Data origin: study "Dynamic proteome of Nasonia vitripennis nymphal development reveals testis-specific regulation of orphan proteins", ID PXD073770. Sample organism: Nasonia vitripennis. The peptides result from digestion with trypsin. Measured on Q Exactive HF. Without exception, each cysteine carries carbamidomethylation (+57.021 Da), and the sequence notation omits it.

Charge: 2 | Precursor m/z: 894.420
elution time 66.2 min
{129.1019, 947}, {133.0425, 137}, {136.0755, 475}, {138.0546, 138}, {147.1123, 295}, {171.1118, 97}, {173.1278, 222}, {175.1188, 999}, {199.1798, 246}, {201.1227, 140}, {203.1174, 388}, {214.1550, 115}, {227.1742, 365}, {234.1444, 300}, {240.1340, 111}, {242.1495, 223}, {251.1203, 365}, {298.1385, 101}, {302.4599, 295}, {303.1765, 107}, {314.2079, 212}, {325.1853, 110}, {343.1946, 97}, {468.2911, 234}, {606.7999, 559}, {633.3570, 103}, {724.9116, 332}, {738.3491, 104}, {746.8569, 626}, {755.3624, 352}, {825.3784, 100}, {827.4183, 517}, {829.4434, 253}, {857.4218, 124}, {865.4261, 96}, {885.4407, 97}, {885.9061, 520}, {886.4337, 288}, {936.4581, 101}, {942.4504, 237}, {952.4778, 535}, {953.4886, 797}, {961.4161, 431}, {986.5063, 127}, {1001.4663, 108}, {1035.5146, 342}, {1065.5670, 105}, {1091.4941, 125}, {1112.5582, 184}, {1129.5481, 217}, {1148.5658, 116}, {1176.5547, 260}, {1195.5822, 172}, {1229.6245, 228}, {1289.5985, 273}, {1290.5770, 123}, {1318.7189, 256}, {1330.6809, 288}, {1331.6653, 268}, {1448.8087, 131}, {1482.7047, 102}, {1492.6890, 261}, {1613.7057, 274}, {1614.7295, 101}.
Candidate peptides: {"FMPAENRDNFFIMR": 0.90}
Modified residues: none
Calculated mass: 1786.8283 Da
Explained intensity: 33%
Cleavages seen: 6 of 13
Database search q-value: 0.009
Source protein: Uncharacterized protein (A0A7M7Q3P4)
Measured neutral mass: 1786.825 Da
What each peak is: y_1 175.1188 | a_2 251.1203 | internal PAE 298.1385 | y_9(2+) 606.7999 | y_12-NH3(2+) 746.8569 | y_12(2+) 755.3624 | y_6 827.4183 | precursor-NH3(2+) 885.9061 | y_7 942.4504 | b_8 961.4161 | y_9-NH3 1195.5822 | b_12 1482.7047 | y_12-NH3 1492.6890 | b_13 1613.7057